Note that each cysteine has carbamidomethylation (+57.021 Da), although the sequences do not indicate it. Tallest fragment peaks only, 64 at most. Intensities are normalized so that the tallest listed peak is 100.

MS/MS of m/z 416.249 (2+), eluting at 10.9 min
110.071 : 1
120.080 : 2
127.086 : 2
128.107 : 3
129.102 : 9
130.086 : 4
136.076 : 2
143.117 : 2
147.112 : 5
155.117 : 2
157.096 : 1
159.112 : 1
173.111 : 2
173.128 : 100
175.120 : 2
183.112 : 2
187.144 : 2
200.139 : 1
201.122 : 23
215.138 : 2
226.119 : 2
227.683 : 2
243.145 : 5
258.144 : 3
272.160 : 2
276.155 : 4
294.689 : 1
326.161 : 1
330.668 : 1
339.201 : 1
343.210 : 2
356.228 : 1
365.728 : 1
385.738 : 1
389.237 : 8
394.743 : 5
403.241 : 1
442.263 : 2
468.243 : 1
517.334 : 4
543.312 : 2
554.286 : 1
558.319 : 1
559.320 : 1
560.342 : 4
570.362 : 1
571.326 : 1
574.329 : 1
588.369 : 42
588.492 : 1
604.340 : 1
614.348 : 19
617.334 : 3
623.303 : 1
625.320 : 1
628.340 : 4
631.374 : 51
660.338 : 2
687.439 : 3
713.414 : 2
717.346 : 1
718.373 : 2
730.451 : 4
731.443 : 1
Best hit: TVAK[Carbamyl]LEK, probability 90%
Formula: C36H66N10O12
Monoisotopic mass: 830.4862 Da
Bond coverage: 6 of 6
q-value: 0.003
Protein match: Tropomyosin alpha-4 chain (TPM4, P67936)
Species: Homo sapiens
Peak identities: 129.10 is y1-H2O+; 130.09 is y1-NH3+; 147.11 is y1+; 173.13 is a2+; 183.11 is b2-H2O+; 201.12 is b2+; 243.15 is internal AK[Carbamyl]; 258.14 is y2-H2O+; 272.16 is b3+; 276.16 is y2+; 356.23 is internal AK[Carbamyl]L; 365.73 is y6++; 389.24 is y3+; 543.31 is y4-NH3+; 560.34 is y4+; 614.35 is y5-NH3+; 631.37 is y5+; 713.41 is y6-NH3+; 730.45 is y6+

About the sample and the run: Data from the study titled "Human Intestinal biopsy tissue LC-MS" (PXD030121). Species sampled: Homo sapiens. Sample details: material: colon biopsy tissue; clinical group: severe ulcerative colitis; treatment: none (no infliximab history). Proteins were proteolysed with trypsin. Spectra were recorded on Orbitrap Exploris 480 using HCD fragmentation.